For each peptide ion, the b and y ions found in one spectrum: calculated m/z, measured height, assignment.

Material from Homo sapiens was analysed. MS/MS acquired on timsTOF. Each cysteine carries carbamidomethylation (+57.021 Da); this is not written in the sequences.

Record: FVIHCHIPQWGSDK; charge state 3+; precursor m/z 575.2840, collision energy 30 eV
247.144	502	b(2)
349.172	287	y(3)
397.692	277	b(6) 2+
406.193	415	y(4)
409.196	656	y(7) 2+
454.234	763	b(7) 2+
497.287	118	b(4)
566.790	359	b(9) 2+
592.273	518	y(5)
657.318	271	b(5)
682.812	948	y(11) 2+
688.340	364	b(11) 2+
720.331	528	y(6)
731.856	497	b(12) 2+
739.354	169	y(12) 2+
788.888	46	y(13) 2+
794.377	405	b(6)
817.384	999	y(7)
907.461	323	b(7)
930.468	333	y(8)
1067.527	190	y(9)

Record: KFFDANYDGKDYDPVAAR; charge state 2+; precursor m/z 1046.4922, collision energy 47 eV
416.262	698	y(4)
513.314	590	y(5)
538.266	879	b(4)
609.303	759	b(5)
791.405	879	y(7)
1091.548	999	y(10)
1206.575	541	y(11)
1579.670	626	b(13)